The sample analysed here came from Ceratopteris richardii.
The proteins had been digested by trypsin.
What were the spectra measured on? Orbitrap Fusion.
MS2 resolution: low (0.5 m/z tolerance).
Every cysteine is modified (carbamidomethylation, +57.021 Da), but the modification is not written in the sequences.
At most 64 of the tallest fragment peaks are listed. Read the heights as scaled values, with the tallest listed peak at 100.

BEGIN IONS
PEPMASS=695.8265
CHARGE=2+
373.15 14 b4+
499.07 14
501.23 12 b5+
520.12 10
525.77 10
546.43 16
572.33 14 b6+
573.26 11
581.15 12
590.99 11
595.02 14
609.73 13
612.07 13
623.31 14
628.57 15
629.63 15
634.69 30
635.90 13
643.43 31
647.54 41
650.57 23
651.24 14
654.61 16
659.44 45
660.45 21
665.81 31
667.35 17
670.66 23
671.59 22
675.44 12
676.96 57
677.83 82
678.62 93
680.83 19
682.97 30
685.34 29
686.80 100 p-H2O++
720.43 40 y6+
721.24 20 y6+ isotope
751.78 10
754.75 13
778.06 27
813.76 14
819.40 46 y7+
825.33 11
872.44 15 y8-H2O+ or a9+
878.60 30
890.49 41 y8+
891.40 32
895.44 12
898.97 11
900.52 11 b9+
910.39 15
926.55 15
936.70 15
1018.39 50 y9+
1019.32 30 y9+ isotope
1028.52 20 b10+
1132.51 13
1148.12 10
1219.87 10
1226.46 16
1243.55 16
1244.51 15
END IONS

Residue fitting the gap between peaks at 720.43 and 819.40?
Peak-to-peak difference 98.97; matches valine (V), residue mass 99.07.

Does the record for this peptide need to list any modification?
Nope.

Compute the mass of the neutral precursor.
From (m/z − 1.00728) × 2 we get 1389.638 Da.

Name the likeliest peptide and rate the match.
ATAEQAVNDQSEK [near certain]

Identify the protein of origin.
Carboxymethylenebutenolidase homolog (KP509_22G002600, A0A8T2S4T1), residues 59 to 71.

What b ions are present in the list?
b4, b5, b6, b9 and b10.